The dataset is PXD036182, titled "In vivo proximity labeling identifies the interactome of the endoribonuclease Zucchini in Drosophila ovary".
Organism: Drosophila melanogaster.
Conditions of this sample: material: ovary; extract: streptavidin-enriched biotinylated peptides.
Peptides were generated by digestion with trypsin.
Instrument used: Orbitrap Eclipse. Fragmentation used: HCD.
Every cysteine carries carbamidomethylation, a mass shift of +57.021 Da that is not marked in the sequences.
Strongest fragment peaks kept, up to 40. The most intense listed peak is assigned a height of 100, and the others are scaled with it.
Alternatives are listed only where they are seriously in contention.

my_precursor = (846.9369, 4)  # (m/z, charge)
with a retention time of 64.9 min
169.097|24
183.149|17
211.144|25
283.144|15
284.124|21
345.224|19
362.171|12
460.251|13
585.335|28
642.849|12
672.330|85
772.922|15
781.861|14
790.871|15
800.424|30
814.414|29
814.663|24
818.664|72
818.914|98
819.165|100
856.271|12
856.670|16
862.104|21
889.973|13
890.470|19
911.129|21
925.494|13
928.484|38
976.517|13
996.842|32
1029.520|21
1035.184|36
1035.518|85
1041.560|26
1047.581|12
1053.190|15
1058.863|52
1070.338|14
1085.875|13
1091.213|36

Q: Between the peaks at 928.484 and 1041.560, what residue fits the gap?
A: That is a gap of 113.076, so it matches leucine or isoleucine (L/I) (residue mass 113.084).

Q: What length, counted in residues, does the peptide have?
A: Residues: 30.

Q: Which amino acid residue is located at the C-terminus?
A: That is arginine (R).

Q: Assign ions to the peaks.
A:
m/z 345.224: y3
m/z 460.251: y4
m/z 672.330: y6
m/z 800.424: y7
m/z 928.484: y8
m/z 1041.560: y9
m/z 585.335: y10++
m/z 642.849: y11++
m/z 772.922: y13++
m/z 889.973: y15++
m/z 925.494: y16++
m/z 862.104: y22+++
m/z 911.129: y23+++
m/z 996.842: y26+++
m/z 1035.184: y27+++
m/z 1058.863: y28+++
m/z 1091.213: y29+++
m/z 818.664: y29++++
m/z 211.144: b2
m/z 183.149: a2
m/z 169.097: internal-PA
m/z 284.124: internal-PAD
m/z 818.914: y29++++ 13C
m/z 819.165: y29++++ 13C2
m/z 890.470: y15++ 13C
m/z 1035.518: y27+++ 13C

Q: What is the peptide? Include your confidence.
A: IPADGSLFGRYEQTASFFIDKLQKPDDVAR
Estimated probability: 99%
Lower-ranked matches: none found